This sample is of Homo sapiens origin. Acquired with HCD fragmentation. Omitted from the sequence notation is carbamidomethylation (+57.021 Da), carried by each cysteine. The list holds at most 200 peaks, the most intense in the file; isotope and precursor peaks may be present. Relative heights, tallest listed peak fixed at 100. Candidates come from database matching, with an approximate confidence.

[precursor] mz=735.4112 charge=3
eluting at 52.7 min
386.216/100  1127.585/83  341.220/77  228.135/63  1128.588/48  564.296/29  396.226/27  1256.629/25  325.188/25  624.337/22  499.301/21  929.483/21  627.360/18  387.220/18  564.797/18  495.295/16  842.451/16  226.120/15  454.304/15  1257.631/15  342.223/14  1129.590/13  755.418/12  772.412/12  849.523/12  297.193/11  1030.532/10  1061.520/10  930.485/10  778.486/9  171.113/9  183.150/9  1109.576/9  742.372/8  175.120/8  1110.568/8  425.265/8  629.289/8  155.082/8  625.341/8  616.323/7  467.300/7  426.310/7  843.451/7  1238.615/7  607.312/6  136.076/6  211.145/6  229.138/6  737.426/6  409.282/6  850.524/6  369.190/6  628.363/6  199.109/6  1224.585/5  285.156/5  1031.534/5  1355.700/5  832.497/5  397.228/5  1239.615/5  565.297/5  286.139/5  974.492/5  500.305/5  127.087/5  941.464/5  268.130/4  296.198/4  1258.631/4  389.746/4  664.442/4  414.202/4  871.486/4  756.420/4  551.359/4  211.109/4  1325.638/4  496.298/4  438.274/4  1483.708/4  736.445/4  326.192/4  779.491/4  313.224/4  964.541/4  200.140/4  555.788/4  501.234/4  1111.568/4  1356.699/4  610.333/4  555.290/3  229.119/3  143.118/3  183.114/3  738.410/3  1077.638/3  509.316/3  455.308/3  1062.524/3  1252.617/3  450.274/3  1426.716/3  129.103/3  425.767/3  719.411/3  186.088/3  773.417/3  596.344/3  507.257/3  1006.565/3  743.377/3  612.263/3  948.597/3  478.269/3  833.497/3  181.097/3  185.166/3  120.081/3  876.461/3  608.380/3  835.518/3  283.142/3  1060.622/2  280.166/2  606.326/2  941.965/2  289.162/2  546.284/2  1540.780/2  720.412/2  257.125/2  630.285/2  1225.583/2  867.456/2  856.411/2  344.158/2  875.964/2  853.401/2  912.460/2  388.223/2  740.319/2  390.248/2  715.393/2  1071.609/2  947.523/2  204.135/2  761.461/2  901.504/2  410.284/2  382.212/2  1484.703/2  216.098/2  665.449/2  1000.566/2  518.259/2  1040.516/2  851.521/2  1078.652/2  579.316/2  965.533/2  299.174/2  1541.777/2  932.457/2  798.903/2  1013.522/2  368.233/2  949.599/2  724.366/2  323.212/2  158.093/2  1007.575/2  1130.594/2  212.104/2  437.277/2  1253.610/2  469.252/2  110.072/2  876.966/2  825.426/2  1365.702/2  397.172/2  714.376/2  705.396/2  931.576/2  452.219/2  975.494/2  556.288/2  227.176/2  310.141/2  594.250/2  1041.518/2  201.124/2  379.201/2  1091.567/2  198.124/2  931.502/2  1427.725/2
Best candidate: INLLPINAVEPTSSQQIPNR (very strong, 99%)
Mods: none
Elemental formula: C96H162N28O31
Calculated mass: 2203.1961 Da
Error: +7.1 ppm
Explained intensity: 76%
Protein match: Probable methyltransferase-like protein 25 (METTL25, Q8N6Q8)
Species: Homo sapiens
Fragment annotation: [(175.120, "y1"), (289.162, "y2"), (386.216, "y3"), (499.301, "y4"), (627.360, "y5"), (755.418, "y6"), (842.451, "y7"), (929.483, "y8"), (1030.532, "y9"), (1127.585, "y10"), (564.296, "y10++"), (1256.629, "y11"), (1355.700, "y12"), (1540.780, "y14"), (875.964, "y16++"), (228.135, "b2"), (341.220, "b3"), (454.304, "b4"), (551.359, "b5"), (664.442, "b6"), (778.486, "b7"), (849.523, "b8"), (948.597, "b9"), (1077.638, "b10"), (158.093, "y1-NH3"), (369.190, "y3-NH3"), (610.333, "y5-NH3"), (825.426, "y7-NH3"), (912.460, "y8-NH3"), (507.257, "y9-NH3++"), (1109.576, "y10-H2O"), (555.290, "y10-H2O++"), (555.788, "y10-NH3++"), (1238.615, "y11-H2O"), (867.456, "y16-NH3++"), (211.109, "b2-NH3"), (323.212, "b3-H2O"), (437.277, "b4-NH3"), (761.461, "b7-NH3"), (832.497, "b8-NH3"), (200.140, "a2"), (313.224, "a3"), (426.310, "a4"), (143.118, "int. AV-CO"), (171.113, "int. AV"), (181.097, "int. PT-H2O"), (183.150, "int. LP-CO"), (186.088, "int. NA"), (199.109, "int. PT"), (201.124, "int. VE-CO"), (211.145, "int. LP"), (212.104, "int. PN"), (216.098, "int. SQ"), (227.176, "int. LL"), (229.119, "int. VE"), (257.125, "int. QQ"), (268.130, "int. PTS-H2O"), (285.156, "int. NAV"), (286.139, "int. PTS"), (299.174, "int. INA"), (325.188, "int. PIN"), (344.158, "int. SQQ"), (396.226, "int. PINA"), (414.202, "int. NAVE"), (438.274, "int. NLLP"), (495.295, "int. PINAV"), (501.234, "int. PTSSQ"), (624.337, "int. PINAVE"), (629.289, "int. PTSSQQ"), (229.138, "b2 13C"), (326.192, "int. PIN 13C"), (342.223, "b3 13C"), (387.220, "y3 13C"), (388.223, "y3 13C2"), (397.228, "int. PINA 13C"), (455.308, "b4 13C"), (496.298, "int. PINAV 13C"), (500.305, "y4 13C"), (556.288, "y10-NH3++ 13C"), (564.797, "y10++ 13C"), (565.297, "y10++ 13C2"), (625.341, "int. PINAVE 13C"), (628.363, "y5 13C"), (665.449, "b6 13C"), (756.420, "y6 13C"), (779.491, "b7 13C"), (833.497, "b8-NH3 13C"), (843.451, "y7 13C"), (850.524, "b8 13C"), (851.521, "b8 13C2"), (876.461, "y16++ 13C"), (876.966, "y16++ 13C2"), (930.485, "y8 13C"), (949.599, "b9 13C"), (1031.534, "y9 13C"), (1128.588, "y10 13C"), (1129.590, "y10 13C2"), (1130.594, "y10 13C3"), (1239.615, "y11-H2O 13C"), (1257.631, "y11 13C"), (1258.631, "y11 13C2"), (1356.699, "y12 13C"), (1541.777, "y14 13C")]